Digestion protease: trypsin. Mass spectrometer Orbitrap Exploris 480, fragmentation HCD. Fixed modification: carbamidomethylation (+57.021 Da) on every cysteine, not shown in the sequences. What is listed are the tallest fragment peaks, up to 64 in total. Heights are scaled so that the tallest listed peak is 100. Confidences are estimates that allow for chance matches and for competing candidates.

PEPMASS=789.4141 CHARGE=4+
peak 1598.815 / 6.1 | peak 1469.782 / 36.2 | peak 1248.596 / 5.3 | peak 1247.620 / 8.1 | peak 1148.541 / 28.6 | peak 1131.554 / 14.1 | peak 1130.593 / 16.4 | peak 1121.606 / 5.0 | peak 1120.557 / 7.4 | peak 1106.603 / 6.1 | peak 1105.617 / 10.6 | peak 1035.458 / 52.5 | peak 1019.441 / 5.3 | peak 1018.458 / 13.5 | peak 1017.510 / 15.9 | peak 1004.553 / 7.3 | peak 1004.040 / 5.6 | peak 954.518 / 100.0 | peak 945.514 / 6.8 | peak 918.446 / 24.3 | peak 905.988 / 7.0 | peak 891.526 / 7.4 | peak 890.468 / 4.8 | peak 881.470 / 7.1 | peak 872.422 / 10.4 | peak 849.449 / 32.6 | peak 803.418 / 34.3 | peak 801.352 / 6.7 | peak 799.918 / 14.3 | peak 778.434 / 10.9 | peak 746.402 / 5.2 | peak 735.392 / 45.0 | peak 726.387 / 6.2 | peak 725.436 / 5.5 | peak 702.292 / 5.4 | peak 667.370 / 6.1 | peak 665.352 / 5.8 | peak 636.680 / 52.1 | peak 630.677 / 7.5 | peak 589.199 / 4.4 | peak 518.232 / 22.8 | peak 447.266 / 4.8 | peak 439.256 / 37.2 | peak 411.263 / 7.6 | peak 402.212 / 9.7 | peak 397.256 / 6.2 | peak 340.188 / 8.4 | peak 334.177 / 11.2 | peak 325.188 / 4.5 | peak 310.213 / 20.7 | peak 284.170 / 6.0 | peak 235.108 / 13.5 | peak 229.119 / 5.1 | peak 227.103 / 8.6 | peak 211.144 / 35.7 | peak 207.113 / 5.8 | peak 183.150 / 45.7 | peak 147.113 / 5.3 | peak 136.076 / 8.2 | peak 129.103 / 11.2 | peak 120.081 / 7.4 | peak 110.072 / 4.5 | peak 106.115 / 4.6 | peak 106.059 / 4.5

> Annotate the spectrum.
110.072  imm. H
129.103  y1-H2O
136.076  imm. Y
147.113  y1
183.150  int(PI-CO)
207.113  a2
211.144  int(PI)
227.103  int(EP)
229.119  int(VE)
235.108  b2
284.170  y2
310.213  int(LVP)
334.177  b3
340.188  int(PEI)
397.256  y3
402.212  y7 2+
439.256  int(PIVE)
447.266  b4
636.680  y17 3+
665.352  int(PIVEPE)
667.370  int(PEILVD)
726.387  y13-H2O 2+
735.392  y13 2+
746.402  y6
799.918  y14 2+
803.418  y7
849.449  y15 2+
905.988  y16 2+
918.446  y8
945.514  y17-H2O 2+
954.518  y17 2+
1004.040  y18 2+
1017.510  y9
1035.458  b9
1130.593  y10
1148.541  b10
1247.620  b11
1469.782  y13
1598.815  y14

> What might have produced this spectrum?
YAVICQENGLVPIVEPEILVDGPHDIHK
Estimated confidence: 0.99

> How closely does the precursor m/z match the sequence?
The calculated m/z is 789.4115, so the error is +3.3 ppm.